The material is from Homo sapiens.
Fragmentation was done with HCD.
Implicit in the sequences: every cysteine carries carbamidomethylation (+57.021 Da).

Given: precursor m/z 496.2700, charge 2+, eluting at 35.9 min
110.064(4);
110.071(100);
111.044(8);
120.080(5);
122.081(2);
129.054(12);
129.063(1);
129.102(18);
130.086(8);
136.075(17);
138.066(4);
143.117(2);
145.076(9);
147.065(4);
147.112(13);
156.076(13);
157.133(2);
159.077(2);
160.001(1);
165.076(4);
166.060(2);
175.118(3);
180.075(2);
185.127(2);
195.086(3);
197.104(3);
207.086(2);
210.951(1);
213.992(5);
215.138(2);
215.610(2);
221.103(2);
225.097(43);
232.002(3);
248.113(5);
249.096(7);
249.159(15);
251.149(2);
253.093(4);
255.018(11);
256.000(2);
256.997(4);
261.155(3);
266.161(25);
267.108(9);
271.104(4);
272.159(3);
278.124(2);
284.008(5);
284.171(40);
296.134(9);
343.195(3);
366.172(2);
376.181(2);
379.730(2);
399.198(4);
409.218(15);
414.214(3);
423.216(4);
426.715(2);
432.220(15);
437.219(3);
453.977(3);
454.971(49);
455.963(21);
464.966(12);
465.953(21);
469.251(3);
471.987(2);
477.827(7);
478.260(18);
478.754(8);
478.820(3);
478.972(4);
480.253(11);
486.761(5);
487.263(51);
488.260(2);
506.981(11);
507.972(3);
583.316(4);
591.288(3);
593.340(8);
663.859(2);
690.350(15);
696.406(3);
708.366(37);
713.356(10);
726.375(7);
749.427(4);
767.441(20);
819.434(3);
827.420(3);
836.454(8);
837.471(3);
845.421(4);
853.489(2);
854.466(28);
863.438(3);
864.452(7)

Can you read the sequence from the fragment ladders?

The 2+ precursor ion, m/z 496.2700, has neutral mass 990.525 Da.

y ladder (C-terminus first), start = water + proton (19.018):
y1 147.112: +128.094 = K
y2 284.171: +137.059 = H
y3 399.198: +115.027 = possibly D
y5 583.316: +184.118 = perhaps A + L/I (order unknown)
y6 696.406: +113.090 = L/I
y7 767.441: +71.035 = A
y8 854.466: +87.025 = S
MH+ - last y ion: 137.07 = H

b series, read from the N-terminus, beginning at a proton (1.007):
b2 225.097: +224.090 = perhaps H + S (order unknown)
b3 296.134: +71.037 = A
b4 409.218: +113.084 = L/I
b5 480.253: +71.035 = A
b6 593.340: +113.087 = L/I
b7 708.366: +115.026 = possibly D
b8 845.421: +137.055 = H
From the last b ion to the whole peptide (MH+, less water): 128.10 = K

From these steps alone: HSALAL{115.026}HK. Each L may be isoleucine.

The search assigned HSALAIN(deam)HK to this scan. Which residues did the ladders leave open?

- N(deam): calculated 115.027, observed 115.026
Peptide mass: 990.525 Da (calculated).

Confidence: 99%
Peak labels: immonium H (110.071), y1-18 (129.102), y1-17 (130.086), y1 (147.112), int(AL-28) (157.133), int(SA) (159.077), int(AL) (185.127), a2 (197.104), b2-18 (207.086), b2 (225.097), int(N(deam)H) (253.093), y2-18 (266.161), int(SAL) (272.159), b3-18 (278.124), y2 (284.171), b3 (296.134), int(SALA) (343.195), y3 (399.198), b4 (409.218), b8-18^2 (414.214), b8^2 (423.216), b5 (480.253), prec-18^2 (487.263), y5 (583.316), b6 (593.340), b7-18 (690.350), y6 (696.406), b7 (708.366), y7 (767.441), b8-18 (827.420), y8-18 (836.454), b8 (845.421), y8 (854.466)